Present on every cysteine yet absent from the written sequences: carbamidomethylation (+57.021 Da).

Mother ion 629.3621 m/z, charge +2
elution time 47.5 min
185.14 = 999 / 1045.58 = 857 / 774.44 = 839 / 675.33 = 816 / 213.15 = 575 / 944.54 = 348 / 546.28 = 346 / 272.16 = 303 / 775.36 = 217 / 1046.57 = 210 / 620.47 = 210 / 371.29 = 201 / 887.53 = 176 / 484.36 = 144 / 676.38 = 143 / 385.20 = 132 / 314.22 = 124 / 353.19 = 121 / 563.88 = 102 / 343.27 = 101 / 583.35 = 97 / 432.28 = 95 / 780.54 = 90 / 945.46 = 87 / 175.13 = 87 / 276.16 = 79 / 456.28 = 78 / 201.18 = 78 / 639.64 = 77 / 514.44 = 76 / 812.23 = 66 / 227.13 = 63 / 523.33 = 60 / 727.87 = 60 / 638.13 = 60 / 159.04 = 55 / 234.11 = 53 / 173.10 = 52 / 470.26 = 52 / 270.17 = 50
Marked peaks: 175.13 y1 | 276.16 y2 | 432.28 y4 | 546.28 y5 | 675.33 y6 | 774.44 y7 | 887.53 y8 | 944.54 y9 | 1045.58 y10 | 523.33 y10 2+ | 213.15 b2 | 314.22 b3 | 371.29 b4 | 484.36 b5 | 583.35 b6 | 514.44 y10-H2O 2+ | 563.88 y11-H2O 2+ | 353.19 b4-H2O | 185.14 a2 | 343.27 a4 | 456.28 a5 | 620.47 p-H2O 2+ | 676.38 y6 isotope | 775.36 y7 isotope | 945.46 y9 isotope | 1046.57 y10 isotope
Likeliest peptide: IVTGLVENGVTR - almost certain
Elemental formula: C54H96N16O18
Theoretical neutral mass: 1256.7089 Da
Mass error: +0.6 ppm
Matched intensity: 86%
Bonds covered: 9 of 11

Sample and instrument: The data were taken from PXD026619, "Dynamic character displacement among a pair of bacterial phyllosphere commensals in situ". The study covers Rhizobium sp. Leaf68 and Sphingomonas sp. Leaf257. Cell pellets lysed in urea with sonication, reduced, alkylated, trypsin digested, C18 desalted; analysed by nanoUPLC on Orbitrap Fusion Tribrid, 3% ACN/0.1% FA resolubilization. The enzyme used for digestion was trypsin. The instrument in this experiment was Orbitrap Fusion; ions were fragmented by HCD. Fragment masses are of low resolution, good to about 0.5 m/z.